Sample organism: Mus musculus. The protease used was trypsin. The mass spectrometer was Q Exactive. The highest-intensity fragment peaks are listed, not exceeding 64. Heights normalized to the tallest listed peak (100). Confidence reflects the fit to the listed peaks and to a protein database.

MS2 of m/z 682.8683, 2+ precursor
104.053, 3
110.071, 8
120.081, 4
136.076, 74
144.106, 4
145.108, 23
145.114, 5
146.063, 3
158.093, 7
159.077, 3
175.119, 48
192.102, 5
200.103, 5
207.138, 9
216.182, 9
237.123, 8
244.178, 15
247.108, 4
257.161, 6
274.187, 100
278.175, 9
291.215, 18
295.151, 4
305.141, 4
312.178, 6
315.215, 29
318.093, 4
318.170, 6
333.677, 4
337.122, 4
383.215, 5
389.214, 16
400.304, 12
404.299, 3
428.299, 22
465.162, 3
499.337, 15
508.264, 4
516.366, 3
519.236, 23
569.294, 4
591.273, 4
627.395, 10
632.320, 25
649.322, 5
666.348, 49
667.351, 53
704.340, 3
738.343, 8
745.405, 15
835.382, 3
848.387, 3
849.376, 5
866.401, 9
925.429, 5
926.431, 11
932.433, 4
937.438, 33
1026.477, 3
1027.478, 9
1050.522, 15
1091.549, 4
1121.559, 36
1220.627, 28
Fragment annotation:
175.119 y1
274.187 y2
389.214 y3
591.273 y5
738.343 y6
866.401 y7
937.438 y8
1050.522 y9
1121.559 y10
244.178 b1
315.215 b2
428.299 b3
499.337 b4
627.395 b5
1091.549 b9
158.093 y1-NH3
257.161 y2-NH3
848.387 y7-H2O
849.376 y7-NH3
216.182 a1
400.304 a3
200.103 internal AQ
318.093 internal SDD
465.162 internal FSDD
120.081 imm(F)
145.108 whole tag
Assignment: (itraq4)-VAIAQFSDDVR
How sure: very high, 99%
Formula: C57[13C]3H97N16[15N]O19
Share of listed intensity explained: 50%
Protein: Collagen alpha-3(VI) chain (Col6a3, E9PWQ3)
Protein positions: 874-884
Organism: Mus musculus
Observed mass: 1363.722 Da
Order not shown by the fragments: S7-D8